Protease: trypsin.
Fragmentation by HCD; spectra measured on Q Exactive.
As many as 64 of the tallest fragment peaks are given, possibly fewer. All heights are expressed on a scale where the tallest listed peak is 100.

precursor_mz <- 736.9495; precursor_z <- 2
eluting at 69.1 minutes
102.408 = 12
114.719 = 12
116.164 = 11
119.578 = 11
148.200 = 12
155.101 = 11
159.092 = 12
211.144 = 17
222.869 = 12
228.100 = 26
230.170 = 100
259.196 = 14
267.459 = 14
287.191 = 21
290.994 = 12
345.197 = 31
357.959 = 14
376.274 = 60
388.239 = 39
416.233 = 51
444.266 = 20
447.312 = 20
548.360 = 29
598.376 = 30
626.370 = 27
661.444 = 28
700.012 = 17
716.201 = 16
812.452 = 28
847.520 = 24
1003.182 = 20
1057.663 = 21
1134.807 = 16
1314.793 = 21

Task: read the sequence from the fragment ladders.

The precursor at m/z 736.9495 with charge 2+ has a neutral mass of 1471.884 Da.

y ions, from the C-terminus, starting at water plus a proton (19.018):
y1 376.274: +357.256 = K(+229.16)
y2 447.312: +71.038 = A
y3 548.360: +101.048 = T
y4 661.444: +113.084 = L/I
y5 847.520: +186.076 = W
y7 1057.663: +210.143 = a gap that fits L/I + P (order open)
Gap between the last y ion and the whole peptide (MH+): 415.23 = a gap that fits W, or A + D, or E + G, after taking off the terminal +229.16 (order open)

Start at 1.007 (a proton) and follow the b series from the N-terminus:
b1 287.191: +286.184 = G with the terminal +229.16
b2 416.233: +129.042 = E
b4 626.370: +210.137 = a gap that fits L/I + P (order open)
b5 812.452: +186.082 = W

Sequence with mass gaps: [TMT6plex]-GE[210.137]WLTAK[TMT6plex]. Any L could be I.

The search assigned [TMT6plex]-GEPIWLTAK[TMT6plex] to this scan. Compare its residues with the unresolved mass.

210.137: PI, 210.137 by calculation
Its calculated mass is 1471.880 Da, and the precursor gives 1471.884.

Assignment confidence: secure
Peaks accounted for: 159.092: Imm-W | 211.144: internal-PI | 230.170: cleaved tag | 259.196: a1 | 287.191: b1 | 376.274: y1 | 388.239: a2 | 416.233: b2 | 447.312: y2 | 548.360: y3 | 598.376: a4 | 626.370: b4 | 661.444: y4 | 812.452: b5 | 847.520: y5 | 1057.663: y7